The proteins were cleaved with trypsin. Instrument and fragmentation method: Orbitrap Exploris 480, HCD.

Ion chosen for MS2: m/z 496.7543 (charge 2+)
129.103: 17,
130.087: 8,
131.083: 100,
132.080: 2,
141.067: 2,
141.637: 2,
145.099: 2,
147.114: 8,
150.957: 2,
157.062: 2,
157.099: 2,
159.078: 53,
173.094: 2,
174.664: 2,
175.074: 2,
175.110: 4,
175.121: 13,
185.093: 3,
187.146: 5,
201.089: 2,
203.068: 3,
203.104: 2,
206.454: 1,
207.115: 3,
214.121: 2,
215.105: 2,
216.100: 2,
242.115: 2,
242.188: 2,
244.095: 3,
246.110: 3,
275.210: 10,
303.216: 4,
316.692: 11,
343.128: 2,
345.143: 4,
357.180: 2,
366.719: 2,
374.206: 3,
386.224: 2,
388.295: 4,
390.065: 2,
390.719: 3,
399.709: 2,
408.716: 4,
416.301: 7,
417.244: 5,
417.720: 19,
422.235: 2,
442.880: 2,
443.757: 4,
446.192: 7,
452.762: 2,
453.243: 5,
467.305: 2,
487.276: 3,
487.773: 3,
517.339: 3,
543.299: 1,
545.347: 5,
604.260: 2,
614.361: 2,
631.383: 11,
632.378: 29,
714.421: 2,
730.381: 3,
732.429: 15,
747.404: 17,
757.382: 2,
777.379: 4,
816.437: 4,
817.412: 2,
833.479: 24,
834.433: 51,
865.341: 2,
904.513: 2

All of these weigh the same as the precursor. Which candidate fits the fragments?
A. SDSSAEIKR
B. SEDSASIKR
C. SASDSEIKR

Answer: C

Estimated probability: 99%
Ion assignments:
131.083	a2
141.067	b2-H2O
159.078	b2
175.074	internal SD-CO
175.121	y1
203.068	internal SD
242.188	internal IK
246.110	b3
303.216	y2
316.692	y5 2+
343.128	b4-H2O
374.206	y6 2+
408.716	y7-H2O 2+
416.301	y3
417.720	y7 2+
453.243	y8 2+
545.347	y4
614.361	y5-H2O
632.378	y5
730.381	y6-NH3
747.404	y6
817.412	y7-NH3
834.433	y7